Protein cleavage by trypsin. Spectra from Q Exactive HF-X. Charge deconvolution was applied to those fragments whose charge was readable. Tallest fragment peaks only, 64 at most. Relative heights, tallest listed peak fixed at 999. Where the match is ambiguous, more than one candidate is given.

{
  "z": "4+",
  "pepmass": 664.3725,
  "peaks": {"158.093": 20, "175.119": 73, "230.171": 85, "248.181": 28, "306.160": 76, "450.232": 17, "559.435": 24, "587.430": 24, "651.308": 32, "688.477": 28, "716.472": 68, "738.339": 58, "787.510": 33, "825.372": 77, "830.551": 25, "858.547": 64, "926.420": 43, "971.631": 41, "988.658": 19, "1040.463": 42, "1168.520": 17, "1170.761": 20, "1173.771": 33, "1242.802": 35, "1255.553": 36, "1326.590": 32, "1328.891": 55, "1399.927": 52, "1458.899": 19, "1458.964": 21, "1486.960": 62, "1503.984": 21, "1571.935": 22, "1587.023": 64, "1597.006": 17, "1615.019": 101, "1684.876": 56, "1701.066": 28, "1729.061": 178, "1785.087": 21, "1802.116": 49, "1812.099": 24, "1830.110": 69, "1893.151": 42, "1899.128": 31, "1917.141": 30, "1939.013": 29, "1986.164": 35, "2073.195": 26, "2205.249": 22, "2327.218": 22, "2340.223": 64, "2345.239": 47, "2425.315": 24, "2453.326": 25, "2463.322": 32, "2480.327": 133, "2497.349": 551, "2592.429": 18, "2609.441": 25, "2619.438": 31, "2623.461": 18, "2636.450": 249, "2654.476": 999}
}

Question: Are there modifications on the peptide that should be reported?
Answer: Yes, it carries a TMT 6/10/11-plex tag on the N-terminus, a TMT 6/10/11-plex tag on K1 and a TMT 6/10/11-plex tag on K6.

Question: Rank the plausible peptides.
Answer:
1. (+229.16)-K(+229.16)EAALK(+229.16)ASQNTSSSNSSTR - 99%

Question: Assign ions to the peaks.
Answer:
* 158.093 = y1-NH3+
* 175.119 = y1+
* 230.171 = tag ion
* 450.232 = y4+
* 559.435 = a1+
* 587.430 = b1+
* 651.308 = y6+
* 688.477 = a2+
* 716.472 = b2+
* 738.339 = y7+
* 787.510 = b3+
* 825.372 = y8+
* 830.551 = a4+
* 858.547 = b4+
* 926.420 = y9+
* 971.631 = b5+
* 1040.463 = y10+
* 1168.520 = y11+
* 1255.553 = y12+
* 1326.590 = y13+
* 1328.891 = b6+
* 1399.927 = b7+
* 1458.964 = a8+
* 1486.960 = b8+
* 1587.023 = a9+
* 1597.006 = b9-H2O+
* 1615.019 = b9+
* 1701.066 = a10+
* 1729.061 = b10+
* 1802.116 = a11+
* 1812.099 = b11-H2O+
* 1830.110 = b11+
* 1899.128 = b12-H2O+
* 1917.141 = b12+
* 1939.013 = y17+
* 1986.164 = b13-H2O+
* 2073.195 = b14-H2O+
* 2205.249 = b15+
* 2463.322 = b18-NH3+
* 2654.476 = precursor+

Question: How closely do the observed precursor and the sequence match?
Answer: m/z (calc) = 664.3724; error = +0.2 ppm.

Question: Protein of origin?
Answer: Zinc finger RNA-binding protein (ZFR, Q96KR1), residues 358 to 376.

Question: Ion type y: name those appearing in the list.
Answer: y1, y4, y6, y7, y8, y9, y10, y11, y12, y13 and y17.